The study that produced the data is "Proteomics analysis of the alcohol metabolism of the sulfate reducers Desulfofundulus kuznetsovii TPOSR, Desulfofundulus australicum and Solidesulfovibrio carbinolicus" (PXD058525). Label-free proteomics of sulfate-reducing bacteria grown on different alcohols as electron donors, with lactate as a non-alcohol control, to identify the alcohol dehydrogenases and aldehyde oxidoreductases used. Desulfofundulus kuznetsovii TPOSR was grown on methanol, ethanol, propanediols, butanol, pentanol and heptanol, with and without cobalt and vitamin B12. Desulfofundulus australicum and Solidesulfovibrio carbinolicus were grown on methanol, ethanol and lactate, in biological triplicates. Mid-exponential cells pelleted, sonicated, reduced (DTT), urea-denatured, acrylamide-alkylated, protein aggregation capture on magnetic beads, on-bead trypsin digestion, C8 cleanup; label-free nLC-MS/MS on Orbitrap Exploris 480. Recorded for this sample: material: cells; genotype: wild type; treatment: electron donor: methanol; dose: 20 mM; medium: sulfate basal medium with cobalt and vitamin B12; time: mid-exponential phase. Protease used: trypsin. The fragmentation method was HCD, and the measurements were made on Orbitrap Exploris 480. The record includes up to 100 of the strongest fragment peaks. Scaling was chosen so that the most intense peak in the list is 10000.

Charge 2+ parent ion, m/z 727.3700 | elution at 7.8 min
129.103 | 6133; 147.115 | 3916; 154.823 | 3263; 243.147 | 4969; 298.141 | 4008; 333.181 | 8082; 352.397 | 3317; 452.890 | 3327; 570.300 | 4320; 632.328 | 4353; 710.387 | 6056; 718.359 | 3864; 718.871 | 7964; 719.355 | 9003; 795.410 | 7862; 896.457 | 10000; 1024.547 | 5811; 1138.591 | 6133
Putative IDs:
  DSINKTYGNKGEK (high)
Modified residues: none; Precursor mass error: +3.1 ppm; Share of listed intensity explained: 56%; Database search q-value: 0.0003; Protein: Pyruvate:ferredoxin oxidoreductase (nifJ, A0A4P6HK05); Location: 585-597
Annotation: 129.103: y1-18; 147.115: y1; 243.147: int(NK); 298.141: b3-18; 333.181: y3; 795.410: y7; 896.457: y8; 1024.547: y9; 1138.591: y10